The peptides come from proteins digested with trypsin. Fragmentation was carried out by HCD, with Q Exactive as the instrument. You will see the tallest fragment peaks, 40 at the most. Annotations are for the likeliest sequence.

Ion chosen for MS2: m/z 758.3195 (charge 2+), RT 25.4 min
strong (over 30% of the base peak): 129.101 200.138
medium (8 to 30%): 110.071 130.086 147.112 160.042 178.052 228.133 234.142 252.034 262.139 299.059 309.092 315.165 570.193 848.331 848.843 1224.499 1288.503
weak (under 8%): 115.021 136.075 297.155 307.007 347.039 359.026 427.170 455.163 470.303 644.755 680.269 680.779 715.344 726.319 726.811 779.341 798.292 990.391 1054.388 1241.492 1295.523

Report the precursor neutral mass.
It comes to 1514.624 Da, via (m/z − 1.00728) × 2.

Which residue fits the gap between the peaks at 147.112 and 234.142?
Subtraction gives 87.030, which matches the residue mass of serine (S) (87.032).

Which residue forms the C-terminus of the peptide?
K, lysine.

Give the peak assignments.
147.112 -> y1; 234.142 -> y2; 779.341 -> y6; 1054.388 -> y8; 1288.503 -> y10; 644.755 -> y10++; 680.269 -> y11++; 228.133 -> b2; 315.165 -> b3; 130.086 -> y1-NH3; 715.344 -> y6-CH4SO; 1224.499 -> y10-CH4SO; 297.155 -> b3-H2O; 129.101 -> a1; 200.138 -> a2; 726.319 -> p-CH4SO++; 110.071 -> Imm-H

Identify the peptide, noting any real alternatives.
[Carbamidomethyl]-VASFC[Carbamidomethyl]DHM[Oxidation]FNSK (prob. 85%)

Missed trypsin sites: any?
There are none.

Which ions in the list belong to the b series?
b2 and b3.